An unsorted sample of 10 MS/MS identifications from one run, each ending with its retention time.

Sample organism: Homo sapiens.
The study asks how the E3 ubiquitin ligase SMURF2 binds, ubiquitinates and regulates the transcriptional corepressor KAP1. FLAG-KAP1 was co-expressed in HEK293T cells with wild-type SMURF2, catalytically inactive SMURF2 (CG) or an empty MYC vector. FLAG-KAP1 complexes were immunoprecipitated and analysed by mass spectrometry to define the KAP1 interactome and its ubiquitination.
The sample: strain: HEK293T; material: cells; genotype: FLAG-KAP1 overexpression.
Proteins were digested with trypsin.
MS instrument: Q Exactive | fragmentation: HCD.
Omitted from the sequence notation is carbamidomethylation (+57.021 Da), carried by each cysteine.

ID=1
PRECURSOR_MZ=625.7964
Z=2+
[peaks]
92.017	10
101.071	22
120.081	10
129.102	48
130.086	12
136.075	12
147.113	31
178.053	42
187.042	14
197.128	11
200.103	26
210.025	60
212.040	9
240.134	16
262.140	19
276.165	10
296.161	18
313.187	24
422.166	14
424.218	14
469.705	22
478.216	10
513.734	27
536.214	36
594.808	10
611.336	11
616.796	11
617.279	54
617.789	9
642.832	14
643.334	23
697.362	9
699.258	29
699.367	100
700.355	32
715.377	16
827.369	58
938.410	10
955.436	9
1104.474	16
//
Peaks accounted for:
147.113,y1 +K
262.140,y2 +D
422.166,y3 +C
536.214,y4 +N
827.369,y6 +KY
955.436,y7 +Q
478.216,y7²⁺
513.734,y8²⁺ +A
296.161,b3 +(pyro)-QLA
424.218,b4 +Q
715.377,b6 +KY
1104.474,b9 +NCD
129.102,y1-H2O
130.086,y1-NH3
938.410,y7-NH3
469.705,y7-NH3²⁺
697.362,b6-H2O
197.128,a2
616.796,parent-H2O²⁺
617.279,parent-NH3²⁺
200.103,int(AQ)
313.187,int(LAQ)
101.071,imm. Q
136.075,imm. Y
First choice: (pyro)-QLAQKYNCDK
Estimated probability: 0.99
RT: 30.1 min

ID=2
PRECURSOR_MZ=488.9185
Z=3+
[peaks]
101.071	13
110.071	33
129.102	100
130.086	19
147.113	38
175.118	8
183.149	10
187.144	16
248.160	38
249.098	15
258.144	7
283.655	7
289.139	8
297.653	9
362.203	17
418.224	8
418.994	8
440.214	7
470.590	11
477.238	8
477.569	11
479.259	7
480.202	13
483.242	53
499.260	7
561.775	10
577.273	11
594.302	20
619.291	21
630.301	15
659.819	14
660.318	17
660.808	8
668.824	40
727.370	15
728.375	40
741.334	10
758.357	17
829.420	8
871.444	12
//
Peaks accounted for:
147.113,y1 +K
362.203,y3 +SQ
499.260,y4 +H
630.301,y5 +M
758.357,y6 +Q
871.444,y7 +L
561.775,y9²⁺ +NH
619.291,y10²⁺ +D
668.824,y11²⁺ +V
594.302,b5
297.653,b5²⁺
418.224,b7²⁺ +LQ
659.819,b11²⁺
129.102,y1-H2O
130.086,y1-NH3
258.144,y2-NH3
741.334,y6-NH3
440.214,b4-NH3
577.273,b5-NH3
289.139,b5-NH3²⁺
483.242,parent-NH3³⁺
101.071,imm. Q
110.071,imm. H
660.318,b11²⁺+i
First choice: KVDNHLQMHSQK
Estimated probability: 0.99
RT: 15.3 min

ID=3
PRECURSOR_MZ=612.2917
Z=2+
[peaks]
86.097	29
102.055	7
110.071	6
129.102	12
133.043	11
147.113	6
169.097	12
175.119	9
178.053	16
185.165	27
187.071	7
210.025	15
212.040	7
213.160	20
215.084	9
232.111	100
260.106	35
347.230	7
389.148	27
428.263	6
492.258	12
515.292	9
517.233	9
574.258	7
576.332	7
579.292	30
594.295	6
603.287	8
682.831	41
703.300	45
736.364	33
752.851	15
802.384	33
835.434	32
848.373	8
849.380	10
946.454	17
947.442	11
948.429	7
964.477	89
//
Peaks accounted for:
147.113,y1 +K
347.230,y3 +SL
576.332,y5 +TQ
736.364,y6 +C
835.434,y7 +V
964.477,y8 +E
260.106,b2 +CV
389.148,b3 +E
129.102,y1-H2O
947.442,y8-NH3
133.043,a1
232.111,a2
603.287,parent-H2O²⁺
86.097,imm. L/I
102.055,imm. E
First choice: CVEVCTQSLK
Estimated probability: 0.99
RT: 33.7 min

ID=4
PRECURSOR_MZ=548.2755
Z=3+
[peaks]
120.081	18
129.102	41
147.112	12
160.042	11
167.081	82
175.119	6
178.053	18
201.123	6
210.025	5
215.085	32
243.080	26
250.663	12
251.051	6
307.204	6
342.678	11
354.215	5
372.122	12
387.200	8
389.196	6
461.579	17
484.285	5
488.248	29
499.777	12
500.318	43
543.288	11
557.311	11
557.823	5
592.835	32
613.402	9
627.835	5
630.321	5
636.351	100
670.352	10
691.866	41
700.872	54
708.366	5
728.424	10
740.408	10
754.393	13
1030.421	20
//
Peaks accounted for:
147.112,y1 +K
500.318,y4 +PQK
250.663,y4²⁺
613.402,y5 +L
307.204,y5²⁺
728.424,y6 +D
557.311,y9²⁺ +QEK
592.835,y10²⁺ +A
636.351,y11²⁺ +S
700.872,y12²⁺ +E
243.080,b2 +(pyro)-QM
372.122,b3 +E
1030.421,b9
129.102,y1-H2O
484.285,y8-H2O²⁺
627.835,y11-NH3²⁺
691.866,y12-H2O²⁺
215.085,a2
354.215,int(PQK)
First choice: (pyro)-QMESAQEKDLPQKK
Estimated probability: 0.99
RT: 29.0 min

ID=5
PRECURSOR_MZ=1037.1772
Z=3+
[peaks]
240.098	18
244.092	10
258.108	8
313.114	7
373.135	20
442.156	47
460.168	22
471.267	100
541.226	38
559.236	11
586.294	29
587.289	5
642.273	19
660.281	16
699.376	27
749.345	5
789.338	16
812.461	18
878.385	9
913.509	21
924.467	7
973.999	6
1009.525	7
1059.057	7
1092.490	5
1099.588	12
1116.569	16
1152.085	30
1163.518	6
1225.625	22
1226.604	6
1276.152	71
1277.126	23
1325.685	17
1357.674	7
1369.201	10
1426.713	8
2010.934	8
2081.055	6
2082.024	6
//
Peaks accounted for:
471.267,y4
586.294,y5 +D
699.376,y6 +L
812.461,y7 +L
913.509,y8 +T
1099.588,y9 +W
1357.674,y11 +EE
924.467,y15²⁺
973.999,y16²⁺ +V
1009.525,y17²⁺ +A
1059.057,y18²⁺ +V
1116.569,y19²⁺ +D
1152.085,y20²⁺ +A
1225.625,y21²⁺ +F
1276.152,y22²⁺ +T
1325.685,y23²⁺ +V
1369.201,y24²⁺ +S
1426.713,y25²⁺ +D
258.108,b2 +(ac)-SQ
373.135,b3 +D
460.168,b4 +S
559.236,b5 +V
660.281,b6 +T
878.385,b8 +FA
1092.490,b10 +DV
1163.518,b11 +A
2010.934,b18
240.098,b2-H2O
442.156,b4-H2O
541.226,b5-H2O
642.273,b6-H2O
789.338,b7-H2O
244.092,int(QD)
First choice: (ac)-SQDSVTFADVAVNFTKEEWTLLDPAQR
Estimated probability: 0.99
RT: 73.2 min

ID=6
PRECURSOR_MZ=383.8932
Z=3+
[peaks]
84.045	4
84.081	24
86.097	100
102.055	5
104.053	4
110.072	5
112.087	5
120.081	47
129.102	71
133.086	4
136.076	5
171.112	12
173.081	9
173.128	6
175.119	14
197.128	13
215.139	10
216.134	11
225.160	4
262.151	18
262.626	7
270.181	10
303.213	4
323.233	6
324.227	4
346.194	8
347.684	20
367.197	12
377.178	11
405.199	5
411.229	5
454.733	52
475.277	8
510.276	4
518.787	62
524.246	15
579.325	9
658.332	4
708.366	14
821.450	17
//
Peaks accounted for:
175.119,y1 +R
303.213,y2 +K
579.325,y4 +FE
708.366,y5 +E
821.450,y6 +I
411.229,y6²⁺
475.277,y7²⁺ +K
518.787,y8²⁺ +S
510.276,y8-NH3²⁺
173.128,a2
216.134,int(SK)
84.045,imm. E-H2O
84.081,imm. K-NH3
86.097,imm. L/I
102.055,imm. E
112.087,imm. R-NH3
120.081,imm. F
First choice: LSKIEFEKR
Estimated probability: 0.99
RT: 29.6 min

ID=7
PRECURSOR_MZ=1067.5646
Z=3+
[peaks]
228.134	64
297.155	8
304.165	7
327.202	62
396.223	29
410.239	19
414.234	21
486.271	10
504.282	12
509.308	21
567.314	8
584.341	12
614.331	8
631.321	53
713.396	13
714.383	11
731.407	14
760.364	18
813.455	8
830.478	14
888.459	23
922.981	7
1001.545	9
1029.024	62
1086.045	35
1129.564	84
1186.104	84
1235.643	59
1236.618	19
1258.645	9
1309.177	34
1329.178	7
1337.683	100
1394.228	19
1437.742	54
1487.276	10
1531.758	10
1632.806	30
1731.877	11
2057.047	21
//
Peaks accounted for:
631.321,y5
760.364,y6 +E
888.459,y7 +K
1001.545,y8 +I
1258.645,y10 +EQ
1531.758,y12 +CL
1632.806,y13 +T
1731.877,y14 +V
922.981,y15²⁺ +L
2057.047,y17 +PD
1029.024,y17²⁺
1086.045,y18²⁺ +N
1129.564,y19²⁺ +S
1186.104,y20²⁺ +I
1235.643,y21²⁺ +V
1309.177,y22²⁺ +F
1337.683,y23²⁺ +G
1394.228,y24²⁺ +L
1437.742,y25²⁺ +S
1487.276,y26²⁺ +V
228.134,b2 +NL
327.202,b3 +V
414.234,b4 +S
584.341,b6 +LG
731.407,b7 +F
830.478,b8 +V
1329.178,y23-NH3²⁺
396.223,b4-H2O
509.308,b5-H2O
567.314,b6-NH3
713.396,b7-H2O
714.383,b7-NH3
813.455,b8-NH3
304.165,int(GFV)
First choice: NLVSLGFVISNPDLVTCLEQIKEPCNLK
Estimated probability: 0.99
RT: 72.0 min

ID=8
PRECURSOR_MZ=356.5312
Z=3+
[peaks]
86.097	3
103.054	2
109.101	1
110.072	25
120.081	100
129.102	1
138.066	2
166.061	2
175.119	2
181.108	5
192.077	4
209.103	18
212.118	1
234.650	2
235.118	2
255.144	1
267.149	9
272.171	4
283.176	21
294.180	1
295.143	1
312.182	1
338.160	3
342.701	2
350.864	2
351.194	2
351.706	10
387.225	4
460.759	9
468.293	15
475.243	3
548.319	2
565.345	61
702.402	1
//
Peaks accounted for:
175.119,y1 +R
272.171,y2 +P
468.293,y4 +PV
234.650,y4²⁺
565.345,y5 +P
283.176,y5²⁺
702.402,y6 +H
351.706,y6²⁺
387.225,y7²⁺ +A
460.759,y8²⁺ +F
295.143,b2 +FF
255.144,y2-NH3
548.319,y5-NH3
267.149,a2
181.108,int(AH-CO)
209.103,int(AH)
235.118,int(HP)
294.180,int(PPV)
110.072,imm. H
120.081,imm. F
First choice: FFAHPPVPR
Estimated probability: 0.99
RT: 39.9 min

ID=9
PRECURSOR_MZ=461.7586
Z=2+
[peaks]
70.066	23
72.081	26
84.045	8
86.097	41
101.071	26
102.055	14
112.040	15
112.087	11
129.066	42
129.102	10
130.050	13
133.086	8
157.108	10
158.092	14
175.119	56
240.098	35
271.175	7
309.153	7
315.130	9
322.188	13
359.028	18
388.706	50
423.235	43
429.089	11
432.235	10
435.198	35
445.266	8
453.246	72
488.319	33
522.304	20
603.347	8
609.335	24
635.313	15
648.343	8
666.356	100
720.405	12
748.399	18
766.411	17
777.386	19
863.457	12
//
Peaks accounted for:
175.119,y1 +R
488.319,y4 +LSL
603.347,y5 +D
766.411,y6 +Y
435.198,b3 +RYD
635.313,b5 +LS
748.399,b6 +L
157.108,y1-H2O
158.092,y1-NH3
271.175,y2-NH3
309.153,b5-H2O²⁺
720.405,a6
453.246,parent-NH3²⁺
86.097,imm. L/I
112.087,imm. R-NH3
First choice: RYDLSLR
Estimated probability: 0.99
RT: 37.0 min

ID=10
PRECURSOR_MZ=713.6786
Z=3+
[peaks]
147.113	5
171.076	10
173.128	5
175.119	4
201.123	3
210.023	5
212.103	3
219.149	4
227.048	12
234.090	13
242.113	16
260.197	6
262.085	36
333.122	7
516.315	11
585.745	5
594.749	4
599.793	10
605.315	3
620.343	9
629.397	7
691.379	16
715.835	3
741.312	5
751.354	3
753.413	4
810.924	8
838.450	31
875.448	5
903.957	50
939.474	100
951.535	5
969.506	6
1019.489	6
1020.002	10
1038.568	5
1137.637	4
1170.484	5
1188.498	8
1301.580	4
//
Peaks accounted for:
147.113,y1 +K
260.197,y2 +L
620.343,y5 +SCI
691.379,y6 +A
838.450,y7 +F
951.535,y8 +I
1038.568,y9 +S
1137.637,y10 +V
753.413,y13²⁺ +RPD
810.924,y14²⁺ +D
875.448,y15²⁺ +E
903.957,y16²⁺ +G
939.474,y17²⁺ +A
1019.489,y18²⁺ +C
262.085,b2 +TC
333.122,b3 +A
1188.498,b11
594.749,b11²⁺
1301.580,b12 +I
1170.484,b11-H2O
585.745,b11-H2O²⁺
234.090,a2
173.128,int(SI-CO)
201.123,int(SI)
First choice: TCAGEDRPDVSIFASCILK
Estimated probability: 0.99
RT: 62.9 min